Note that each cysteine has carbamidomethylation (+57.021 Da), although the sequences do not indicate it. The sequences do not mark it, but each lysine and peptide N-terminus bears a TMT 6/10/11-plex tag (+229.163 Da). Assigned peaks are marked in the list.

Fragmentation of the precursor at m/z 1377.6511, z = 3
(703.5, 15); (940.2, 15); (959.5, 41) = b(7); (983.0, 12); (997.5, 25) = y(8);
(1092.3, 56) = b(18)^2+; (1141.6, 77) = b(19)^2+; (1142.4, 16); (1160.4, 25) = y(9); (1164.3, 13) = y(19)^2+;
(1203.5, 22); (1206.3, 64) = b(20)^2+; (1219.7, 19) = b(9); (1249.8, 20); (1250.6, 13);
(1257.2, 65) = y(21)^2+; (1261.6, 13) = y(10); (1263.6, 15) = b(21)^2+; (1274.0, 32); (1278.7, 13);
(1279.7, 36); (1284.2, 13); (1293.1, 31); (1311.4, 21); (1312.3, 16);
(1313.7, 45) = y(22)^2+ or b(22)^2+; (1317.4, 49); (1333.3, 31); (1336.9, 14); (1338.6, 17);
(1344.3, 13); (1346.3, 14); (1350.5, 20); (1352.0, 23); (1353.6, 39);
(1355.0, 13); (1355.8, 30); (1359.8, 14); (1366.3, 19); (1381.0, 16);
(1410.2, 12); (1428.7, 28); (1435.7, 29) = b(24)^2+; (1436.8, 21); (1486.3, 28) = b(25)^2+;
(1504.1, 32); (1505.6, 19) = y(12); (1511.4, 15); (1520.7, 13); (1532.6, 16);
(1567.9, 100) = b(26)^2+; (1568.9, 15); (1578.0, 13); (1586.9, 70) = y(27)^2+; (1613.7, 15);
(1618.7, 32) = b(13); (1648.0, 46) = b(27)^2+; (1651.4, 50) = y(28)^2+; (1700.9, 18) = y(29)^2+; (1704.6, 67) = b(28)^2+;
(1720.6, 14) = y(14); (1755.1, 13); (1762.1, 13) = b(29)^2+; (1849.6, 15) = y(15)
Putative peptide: VSDTVVEPYNATLSVHQLVENTDETYCIDNEALY
Posterior probability: 99%
Modifications: only the fixed ones; Calculated mass: 4129.9517 Da; Precursor error: -4.9 ppm; Share of listed intensity explained: 55%; Bonds covered: 17 of 33; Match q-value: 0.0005; Observed mass: 4129.931 Da; Residues the ladder does not order: V1-V5, P8-Y9, N10-L13, S14-V15, H16-L18, D23-E24, N30-Y34

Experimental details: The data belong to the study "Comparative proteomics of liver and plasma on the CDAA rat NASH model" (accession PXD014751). Sample: Rattus norvegicus. Sample conditions: strain: Han Wistar (RjHan:WI); time: 12 weeks on diet; diet: CDAA and CSAA animals mixed in one TMT plex. Digestion enzyme: trypsin. The peptide ions were fragmented by CID; the mass spectrometer was Orbitrap Fusion Lumos. Fragment tolerance: 0.5 m/z.